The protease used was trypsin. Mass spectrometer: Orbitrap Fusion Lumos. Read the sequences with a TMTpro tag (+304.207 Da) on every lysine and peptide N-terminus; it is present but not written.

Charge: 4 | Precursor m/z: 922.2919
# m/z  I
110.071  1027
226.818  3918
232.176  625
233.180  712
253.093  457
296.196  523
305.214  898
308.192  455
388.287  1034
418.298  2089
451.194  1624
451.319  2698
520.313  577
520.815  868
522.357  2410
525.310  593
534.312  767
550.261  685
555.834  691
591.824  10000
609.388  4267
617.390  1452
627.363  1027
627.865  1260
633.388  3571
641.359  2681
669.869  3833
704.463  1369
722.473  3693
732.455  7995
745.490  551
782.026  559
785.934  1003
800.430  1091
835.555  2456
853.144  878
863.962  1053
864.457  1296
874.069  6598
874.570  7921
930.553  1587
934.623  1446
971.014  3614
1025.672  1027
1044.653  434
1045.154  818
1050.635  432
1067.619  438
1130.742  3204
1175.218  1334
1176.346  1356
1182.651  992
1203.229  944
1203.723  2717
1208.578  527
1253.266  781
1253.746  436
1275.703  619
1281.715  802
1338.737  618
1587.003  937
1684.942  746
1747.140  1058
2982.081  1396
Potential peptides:
#1 ISQVPTHDVGPYQNVPSKPVVILSAK: 99%
Modified residues: only the fixed ones
Elemental formula: C150[13C]21H280N36[15N]6O46
Calculated mass: 3685.1389 Da
Intensity explained: 73%
Backbone bonds with an ion: 19 of 25
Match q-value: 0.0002
Neutral mass: 3685.138 Da
Ion assignments: y1 (451.319), y2 (522.357), y3 (609.388), y4 (722.473), y5 (835.555), y6 (934.623), y8 (1130.742), y9^2 (782.026), y11 (1747.140), y11^2 (874.069), y14^2 (1044.653), y17^2 (1203.229), b1 (418.298), b3 (633.388), b4 (732.455), b6 (930.553), b7 (1067.619), b7^2 (534.312), b8 (1182.651), b8^2 (591.824), b9 (1281.715), b9^2 (641.359), b10 (1338.737), b10^2 (669.869), b13^2 (863.962), y3-18^2 (296.196), y4-18 (704.463), b7-18^2 (525.310), int. HD (253.093), int. PTHD (451.194), int. PTHDV (550.261), int. PSK (617.390), immonium H (110.071), cleaved tag (305.214), b13^2 isotope (864.457), y11^2 isotope (874.570), y14^2 isotope (1045.154)